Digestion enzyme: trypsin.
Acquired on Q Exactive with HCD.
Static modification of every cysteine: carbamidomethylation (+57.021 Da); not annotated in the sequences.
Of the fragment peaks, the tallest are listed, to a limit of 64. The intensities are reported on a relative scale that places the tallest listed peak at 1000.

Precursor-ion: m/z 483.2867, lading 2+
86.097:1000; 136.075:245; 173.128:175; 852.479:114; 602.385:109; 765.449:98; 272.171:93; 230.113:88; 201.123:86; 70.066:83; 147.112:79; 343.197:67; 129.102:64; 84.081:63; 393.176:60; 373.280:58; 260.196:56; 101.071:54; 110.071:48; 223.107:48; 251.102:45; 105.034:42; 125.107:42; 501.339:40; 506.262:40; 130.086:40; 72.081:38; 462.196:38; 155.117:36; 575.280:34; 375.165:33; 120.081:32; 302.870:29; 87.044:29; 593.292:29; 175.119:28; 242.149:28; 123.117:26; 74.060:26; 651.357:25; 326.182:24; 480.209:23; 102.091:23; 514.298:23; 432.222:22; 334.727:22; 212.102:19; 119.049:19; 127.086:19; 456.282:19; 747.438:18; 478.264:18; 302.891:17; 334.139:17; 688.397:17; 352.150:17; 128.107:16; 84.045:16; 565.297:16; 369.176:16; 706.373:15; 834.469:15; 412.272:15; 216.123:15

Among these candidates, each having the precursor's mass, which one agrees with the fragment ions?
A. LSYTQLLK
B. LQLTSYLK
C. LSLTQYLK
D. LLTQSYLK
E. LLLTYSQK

It is A, LSYTQLLK. For the b and y ions, the match counts are 10 for A, 6 for B, 6 for C, 5 for D and 2 for E.

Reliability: almost certain
Annotation: 86.097 (immonium L/I); 136.075 (immonium Y); 173.128 (a2); 852.479 (y7); 602.385 (y5); 765.449 (y6); 230.113 (int TQ); 201.123 (b2); 147.112 (y1); 343.197 (int TQL); 129.102 (y1-18); 84.081 (immonium K-17); 393.176 (int YTQ); 373.280 (y3); 260.196 (y2); 101.071 (immonium Q); 223.107 (int SY-28); 251.102 (int SY); 501.339 (y4); 506.262 (int YTQL); 130.086 (y1-17); 575.280 (b5-18); 375.165 (int YTQ-18); 593.292 (b5); 242.149 (int QL); 74.060 (immonium T); 480.209 (int SYTQ); 212.102 (int TQ-18); 456.282 (int TQLL); 747.438 (y6-18); 334.139 (int SYT-18); 352.150 (int SYT); 84.045 (immonium Q-17); 565.297 (a5); 706.373 (b6); 834.469 (y7-18)